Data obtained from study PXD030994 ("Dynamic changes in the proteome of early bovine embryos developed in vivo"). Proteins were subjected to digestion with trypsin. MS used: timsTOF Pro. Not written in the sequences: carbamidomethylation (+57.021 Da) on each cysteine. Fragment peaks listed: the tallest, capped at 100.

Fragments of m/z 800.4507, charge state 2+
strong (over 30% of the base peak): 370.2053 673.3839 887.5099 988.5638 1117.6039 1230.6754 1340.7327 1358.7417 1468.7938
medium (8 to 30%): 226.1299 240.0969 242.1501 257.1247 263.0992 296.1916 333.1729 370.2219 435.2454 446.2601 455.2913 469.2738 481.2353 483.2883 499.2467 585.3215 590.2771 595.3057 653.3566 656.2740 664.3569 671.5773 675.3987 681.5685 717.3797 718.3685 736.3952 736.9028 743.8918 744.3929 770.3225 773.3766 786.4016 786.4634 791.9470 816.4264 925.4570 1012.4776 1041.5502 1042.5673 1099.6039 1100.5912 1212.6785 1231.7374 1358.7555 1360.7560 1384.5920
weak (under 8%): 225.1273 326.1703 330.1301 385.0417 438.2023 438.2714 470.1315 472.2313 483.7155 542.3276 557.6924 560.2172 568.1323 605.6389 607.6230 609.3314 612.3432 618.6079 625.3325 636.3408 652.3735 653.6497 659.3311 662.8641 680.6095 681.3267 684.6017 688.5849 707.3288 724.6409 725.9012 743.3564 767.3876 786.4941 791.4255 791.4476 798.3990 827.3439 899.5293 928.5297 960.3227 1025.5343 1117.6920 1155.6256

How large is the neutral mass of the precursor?
With 1.00728 as the proton mass, (m/z − 1.00728) × 2 = 1598.887 Da.

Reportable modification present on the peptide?
Negative.

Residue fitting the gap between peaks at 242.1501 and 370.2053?
The spacing comes out at 128.0552. That corresponds to glutamine (Q), residue mass 128.0586.

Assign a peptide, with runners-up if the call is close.
IQQIETTLNILDAK (prob. 0.99)

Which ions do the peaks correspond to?
b2-NH3 at 225.13 | b2 at 242.15 | internal-QQ at 257.12 | y3 at 333.17 | b3 at 370.21 | y4 at 446.26 | a4 at 455.29 | b4 at 483.29 | internal-QQIE at 499.25 | y5-NH3 at 542.33 | b5-NH3 at 595.31 | b5 at 612.34 | y6 at 673.38 | y13++ at 743.89 | y13++ iso1 at 744.39 | y7 at 786.46 | precursor-H2O++ at 791.45 | precursor-NH3++ at 791.95 | y8 at 887.51 | y9 at 988.56 | b9 at 1041.55 | y10-H2O at 1099.60 | y10-NH3 at 1100.59 | y10 at 1117.60 | y11-H2O at 1212.68 | y11 at 1230.68 | y12-H2O at 1340.73 | y12 at 1358.76 | y13-H2O at 1468.79

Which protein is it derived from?
WASH complex subunit 3 (WASHC3, Q05B58), residues 59 to 72.

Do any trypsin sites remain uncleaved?
No, none.

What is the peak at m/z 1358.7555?
m/z 1358.7555 represents y12, namely the last 12 residues (QIETTLNILDAK), charge 1+.